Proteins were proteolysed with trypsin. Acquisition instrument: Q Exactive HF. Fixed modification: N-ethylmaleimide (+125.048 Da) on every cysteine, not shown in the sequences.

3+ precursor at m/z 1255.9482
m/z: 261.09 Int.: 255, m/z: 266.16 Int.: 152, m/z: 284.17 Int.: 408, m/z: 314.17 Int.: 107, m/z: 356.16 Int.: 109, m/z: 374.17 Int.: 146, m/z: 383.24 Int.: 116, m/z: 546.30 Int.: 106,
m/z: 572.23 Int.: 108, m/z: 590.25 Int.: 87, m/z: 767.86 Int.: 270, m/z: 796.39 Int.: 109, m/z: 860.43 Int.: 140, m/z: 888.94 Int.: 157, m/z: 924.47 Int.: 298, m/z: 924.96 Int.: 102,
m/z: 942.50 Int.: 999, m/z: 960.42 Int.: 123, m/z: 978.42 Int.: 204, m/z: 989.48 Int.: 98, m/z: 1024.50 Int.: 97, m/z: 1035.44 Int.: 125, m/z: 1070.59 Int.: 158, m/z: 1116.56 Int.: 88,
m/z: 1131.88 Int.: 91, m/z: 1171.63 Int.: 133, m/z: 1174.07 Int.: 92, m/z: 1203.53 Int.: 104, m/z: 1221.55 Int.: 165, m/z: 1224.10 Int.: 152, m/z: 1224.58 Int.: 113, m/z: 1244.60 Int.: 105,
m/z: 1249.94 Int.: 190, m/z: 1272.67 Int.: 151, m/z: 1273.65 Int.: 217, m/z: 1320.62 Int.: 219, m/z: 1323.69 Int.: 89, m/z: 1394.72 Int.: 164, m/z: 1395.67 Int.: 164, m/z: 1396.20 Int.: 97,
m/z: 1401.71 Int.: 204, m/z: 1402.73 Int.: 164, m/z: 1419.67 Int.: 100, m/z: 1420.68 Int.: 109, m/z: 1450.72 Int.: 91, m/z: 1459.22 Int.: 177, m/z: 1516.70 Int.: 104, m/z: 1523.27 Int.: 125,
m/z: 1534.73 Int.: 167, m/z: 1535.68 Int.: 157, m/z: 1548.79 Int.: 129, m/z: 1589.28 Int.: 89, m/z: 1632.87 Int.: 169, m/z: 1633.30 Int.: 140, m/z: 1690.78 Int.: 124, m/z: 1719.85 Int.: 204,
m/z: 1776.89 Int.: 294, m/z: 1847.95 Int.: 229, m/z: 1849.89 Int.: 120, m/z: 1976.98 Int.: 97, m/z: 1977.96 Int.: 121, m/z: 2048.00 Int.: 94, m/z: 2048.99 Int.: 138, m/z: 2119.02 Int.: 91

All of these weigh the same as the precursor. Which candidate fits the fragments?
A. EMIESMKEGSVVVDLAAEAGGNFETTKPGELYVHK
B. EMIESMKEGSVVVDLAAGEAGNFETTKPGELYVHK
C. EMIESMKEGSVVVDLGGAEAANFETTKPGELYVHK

A
The matched b and y ions number 33 for A, 29 for B and 24 for C.

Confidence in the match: 0.99
Assigned peaks: {"y8": 942.50, "y2": 284.17, "y17^2": 924.47, "y16": 1776.89, "b14^2": 767.86, "b2": 261.09, "y17": 1847.95, "b12": 1320.62, "y12": 1401.71, "y15": 1719.85, "b8": 978.42, "precursor-H2O^3": 1249.94, "y28^2": 1459.22, "b14": 1534.73, "b11": 1221.55, "y27^2": 1394.72, "y9": 1070.59, "y16^2": 888.94, "y2-H2O": 266.16, "y11": 1272.67, "b3": 374.17, "y15^2": 860.43, "y19+i": 2048.99, "y10": 1171.63, "y13": 1548.79, "y29^2": 1523.27, "b9": 1035.44, "b8-H2O": 960.42, "y3": 383.24, "b13+i": 1420.68, "b3-H2O": 356.16, "b5-H2O": 572.23, "int. VVD": 314.17, "y4": 546.30, "b11-H2O": 1203.53, "b14-H2O": 1516.70, "b13": 1419.67, "y18": 1976.98, "y19^2": 1024.50, "y19": 2048.00, "y22^2": 1174.07, "y28-NH3^2": 1450.72, "y20": 2119.02, "y21^2": 1116.56, "b5": 590.25}